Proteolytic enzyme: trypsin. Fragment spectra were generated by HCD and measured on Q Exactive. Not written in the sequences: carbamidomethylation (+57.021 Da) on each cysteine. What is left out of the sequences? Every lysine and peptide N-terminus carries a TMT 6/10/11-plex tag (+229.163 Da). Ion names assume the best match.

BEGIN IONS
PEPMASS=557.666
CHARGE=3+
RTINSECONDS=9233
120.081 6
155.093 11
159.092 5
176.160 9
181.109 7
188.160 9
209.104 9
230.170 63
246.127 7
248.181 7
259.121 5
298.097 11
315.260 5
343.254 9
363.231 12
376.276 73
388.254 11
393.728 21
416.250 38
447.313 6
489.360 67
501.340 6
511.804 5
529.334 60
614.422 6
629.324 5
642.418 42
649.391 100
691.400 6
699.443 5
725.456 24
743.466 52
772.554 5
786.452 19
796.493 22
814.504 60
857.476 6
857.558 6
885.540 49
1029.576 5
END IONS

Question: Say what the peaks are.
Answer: [(159.092, "immonium W"), (181.109, "AH-CO internal"), (209.104, "AH internal"), (230.170, "tag ion"), (298.097, "HC internal"), (376.276, "y1"), (388.254, "a1"), (393.728, "y4++"), (416.250, "b1"), (489.360, "y2"), (501.340, "a2"), (511.804, "b7++"), (529.334, "b2"), (614.422, "a3"), (642.418, "b3"), (649.391, "y3"), (725.456, "b4-H2O"), (743.466, "b4"), (786.452, "y4"), (796.493, "b5-H2O"), (814.504, "b5"), (885.540, "b6"), (1029.576, "y7")]

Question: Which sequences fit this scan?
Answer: WLLTAAHCLK - 99%

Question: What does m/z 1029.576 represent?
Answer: Identity of m/z 1029.576: y7 - the last 7 residues (TAAHCLK), charge 1+.

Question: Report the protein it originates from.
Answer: Kallikrein-11 (KLK11, Q9UBX7), residues 88 to 97.

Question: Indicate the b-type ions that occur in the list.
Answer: b1, b2, b3, b4, b5, b6 and b7.